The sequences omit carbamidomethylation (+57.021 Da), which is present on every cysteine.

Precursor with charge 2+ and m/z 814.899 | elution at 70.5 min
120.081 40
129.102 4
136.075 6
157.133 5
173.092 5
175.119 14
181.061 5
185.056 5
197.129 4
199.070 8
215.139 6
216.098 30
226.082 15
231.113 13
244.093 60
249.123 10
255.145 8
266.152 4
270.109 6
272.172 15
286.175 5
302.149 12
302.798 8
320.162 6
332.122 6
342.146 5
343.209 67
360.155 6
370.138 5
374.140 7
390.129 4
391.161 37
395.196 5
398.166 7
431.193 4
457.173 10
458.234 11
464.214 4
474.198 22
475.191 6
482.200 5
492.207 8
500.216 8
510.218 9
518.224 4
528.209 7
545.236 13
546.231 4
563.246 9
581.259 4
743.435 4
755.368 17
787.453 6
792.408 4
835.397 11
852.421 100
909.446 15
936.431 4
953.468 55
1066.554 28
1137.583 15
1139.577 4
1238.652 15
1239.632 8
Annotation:
imm F: 120.081
internal TA: 173.092
y1+: 175.119
internal IT-H2O: 197.129
internal IT: 215.139
a2+: 216.098
b2-H2O+: 226.082
internal FT-H2O: 231.113
b2+: 244.093
internal FT: 249.123
y2-NH3+: 255.145
internal PPA: 266.152
y2+: 272.172
internal TAI: 286.175
internal FTA-H2O: 302.149
internal FTA: 320.162
y3+: 343.209
b3+: 391.161
y4+: 458.234
a4+: 464.214
b4-H2O+: 474.198
b4+: 492.207
internal PPAED: 510.218
b5-H2O+: 545.236
b5+: 563.246
internal PPAEDA: 581.259
y7+: 755.368
y8-NH3+: 835.397
y8+: 852.421
y9+: 953.468
y10+: 1066.554
y11+: 1137.583
Peptide: NEFTAITPPAEDAPR, probability 99%
PTMs: none | Elemental formula: C71H109N19O25 | Calculated monoisotopic mass: 1627.7842 Da | Share of listed intensity explained: 77% | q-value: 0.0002 | Protein match: Biosynthetic arginine decarboxylase (speA, B4F1A4) | Residues: 358-372 | Measured neutral mass: 1627.783 Da

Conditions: Species in the dataset: Candida albicans and Proteus mirabilis HI4320. Sample conditions: strain: HI4320; medium: KBM cell culture medium; treatment: none (unconditioned medium); time: 5 h. The proteins were cleaved with trypsin. Run on Q Exactive HF.